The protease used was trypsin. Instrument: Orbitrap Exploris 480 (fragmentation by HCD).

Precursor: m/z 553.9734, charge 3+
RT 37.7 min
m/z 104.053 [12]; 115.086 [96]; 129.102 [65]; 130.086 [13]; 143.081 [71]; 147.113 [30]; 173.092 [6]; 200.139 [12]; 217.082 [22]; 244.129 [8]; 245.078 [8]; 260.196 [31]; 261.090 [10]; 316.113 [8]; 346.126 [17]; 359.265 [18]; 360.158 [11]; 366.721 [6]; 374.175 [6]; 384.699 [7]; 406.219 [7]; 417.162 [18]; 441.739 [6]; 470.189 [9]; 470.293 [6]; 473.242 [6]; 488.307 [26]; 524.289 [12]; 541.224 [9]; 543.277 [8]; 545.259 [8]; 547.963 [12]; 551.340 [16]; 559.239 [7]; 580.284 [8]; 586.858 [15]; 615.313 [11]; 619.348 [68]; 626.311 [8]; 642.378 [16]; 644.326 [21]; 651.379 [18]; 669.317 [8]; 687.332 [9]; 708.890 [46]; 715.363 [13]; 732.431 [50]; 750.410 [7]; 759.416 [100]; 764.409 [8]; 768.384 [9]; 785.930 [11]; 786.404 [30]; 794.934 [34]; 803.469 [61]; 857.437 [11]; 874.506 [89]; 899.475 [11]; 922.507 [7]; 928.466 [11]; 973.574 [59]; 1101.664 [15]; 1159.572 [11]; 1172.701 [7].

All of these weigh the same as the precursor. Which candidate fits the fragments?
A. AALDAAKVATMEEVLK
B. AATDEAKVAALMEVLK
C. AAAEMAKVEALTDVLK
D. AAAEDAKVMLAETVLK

Option B. Counting the matched b and y ions gives 7 for A, 25 for B, 7 for C and 6 for D.

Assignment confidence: 0.99
Identified fragments:
m/z 104.05: immonium M
m/z 115.09: a2
m/z 129.10: y1-H2O
m/z 130.09: y1-NH3
m/z 143.08: b2
m/z 147.11: y1
m/z 173.09: AT internal
m/z 200.14: AK internal
m/z 217.08: TD internal
m/z 244.13: b3
m/z 245.08: DE internal
m/z 260.20: y2
m/z 261.09: ME internal
m/z 316.11: DEA internal
m/z 346.13: TDE internal
m/z 359.27: y3
m/z 360.16: MEV internal
m/z 366.72: y6++
m/z 374.18: LME internal
m/z 384.70: b8-H2O++
m/z 417.16: ATDE internal
m/z 470.19: b5-H2O
m/z 470.29: y4-H2O
m/z 473.24: LMEV internal
m/z 488.31: y4
m/z 541.22: b6-H2O
m/z 547.96: parent-H2O+++
m/z 551.34: y10++
m/z 559.24: b6
m/z 586.86: y11++
m/z 619.35: y5
m/z 642.38: y12-H2O++
m/z 651.38: y12++
m/z 669.32: b7-H2O
m/z 687.33: b7
m/z 708.89: y13++
m/z 732.43: y6
m/z 750.41: y14-H2O++
m/z 759.42: y14++
m/z 768.38: b8-H2O
m/z 785.93: y15-H2O++
m/z 786.40: b8
m/z 794.93: y15++
m/z 803.47: y7
m/z 857.44: b9
m/z 874.51: y8
m/z 928.47: b10
m/z 973.57: y9
m/z 1101.66: y10
m/z 1172.70: y11